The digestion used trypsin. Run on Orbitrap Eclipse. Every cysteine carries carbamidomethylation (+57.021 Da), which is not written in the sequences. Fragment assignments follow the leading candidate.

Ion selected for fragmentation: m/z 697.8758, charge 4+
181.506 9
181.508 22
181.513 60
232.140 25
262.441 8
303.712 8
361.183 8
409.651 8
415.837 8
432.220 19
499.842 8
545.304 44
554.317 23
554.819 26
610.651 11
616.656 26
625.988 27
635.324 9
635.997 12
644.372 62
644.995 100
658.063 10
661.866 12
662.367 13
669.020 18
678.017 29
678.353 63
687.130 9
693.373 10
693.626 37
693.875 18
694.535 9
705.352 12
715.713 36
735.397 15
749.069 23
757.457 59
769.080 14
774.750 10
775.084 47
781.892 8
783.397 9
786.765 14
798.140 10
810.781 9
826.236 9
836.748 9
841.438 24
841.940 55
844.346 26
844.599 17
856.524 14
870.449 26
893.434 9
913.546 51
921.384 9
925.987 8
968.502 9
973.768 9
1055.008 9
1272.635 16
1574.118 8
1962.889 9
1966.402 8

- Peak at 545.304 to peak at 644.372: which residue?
  Observed difference: 99.068. Matching residue: valine (V). Residue mass: 99.068.

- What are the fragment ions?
  644.995 is b17^3, 678.353 is b18^3 isotope, 644.372 is y6, 757.457 is y7, 913.546 is y9, 545.304 is y5, 693.626 is precursor-NH3^4, 715.713 is b19^3, 678.017 is b18^3, 625.988 is b16^3, 554.819 is y11^2 isotope, 232.140 is y2, 841.438 is b14^2, 554.317 is y11^2, 432.220 is y4, 693.875 is precursor-NH3^4 isotope, 735.397 is b12^2, 856.524 is y8, 662.367 is b11^2 isotope, 661.866 is b11^2, 774.750 is y21^3, 693.373 is precursor-H2O^4, 361.183 is y3

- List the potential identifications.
  (pyro)-QNIKPQVDRFIFPDGHGVIVLAEGR
How sure: secure, 99%

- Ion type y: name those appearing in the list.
  y2, y3, y4, y5, y6, y7, y8, y9, y11 and y21.

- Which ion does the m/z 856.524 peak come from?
  Peak m/z 856.524 -> y8: the last 8 residues (VIVLAEGR), charge 1+.